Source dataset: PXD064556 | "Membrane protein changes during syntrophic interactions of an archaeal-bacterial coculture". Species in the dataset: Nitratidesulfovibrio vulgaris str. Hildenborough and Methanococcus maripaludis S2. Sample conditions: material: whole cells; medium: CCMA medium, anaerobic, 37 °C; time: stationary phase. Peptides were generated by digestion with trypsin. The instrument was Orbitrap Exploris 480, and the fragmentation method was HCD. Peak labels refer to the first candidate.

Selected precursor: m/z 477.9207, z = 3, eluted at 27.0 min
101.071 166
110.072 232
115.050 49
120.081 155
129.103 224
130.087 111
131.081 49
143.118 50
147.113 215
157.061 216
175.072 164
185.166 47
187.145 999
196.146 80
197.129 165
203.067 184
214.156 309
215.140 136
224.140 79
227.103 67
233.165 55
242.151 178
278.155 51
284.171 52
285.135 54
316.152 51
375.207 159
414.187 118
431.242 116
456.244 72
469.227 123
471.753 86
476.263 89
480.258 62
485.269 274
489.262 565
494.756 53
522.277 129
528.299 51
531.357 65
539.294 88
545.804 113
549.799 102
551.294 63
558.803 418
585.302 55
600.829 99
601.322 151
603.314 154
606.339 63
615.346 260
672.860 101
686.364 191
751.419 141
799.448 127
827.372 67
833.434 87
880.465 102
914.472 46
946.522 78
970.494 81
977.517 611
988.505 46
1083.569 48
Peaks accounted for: 147.113 y1 +K | 284.171 y2 +H | 431.242 y3 +F | 485.269 y8++ | 558.803 y9++ +F | 615.346 y10++ +L | 672.860 y11++ +D | 203.067 b2 +SD | 316.152 b3 +L | 129.103 y1-H2O | 130.087 y1-NH3 | 476.263 y8-H2O++ | 549.799 y9-H2O++ | 606.339 y10-H2O++ | 175.072 a2 | 110.072 imm. H | 120.081 imm. F
Candidate: SDLFGLRPDFHK
Match probability: 99%
Chemical formula: C66H98N18O18
Calculated mass: 1430.7306 Da
Mass error: +6.7 ppm
Bonds covered: 7 of 11
Organism: Nitratidesulfovibrio vulgaris
Observed mass: 1430.740 Da
Residues the ladder does not order: G5-D9
Looks chimeric with: TLQLPETKFPMK (3+, m/z 478.27): 215.140 b2 | 278.155 y2 | 375.207 y3 | 522.277 y4 | 751.419 y6 | 880.465 y7 | 977.517 y8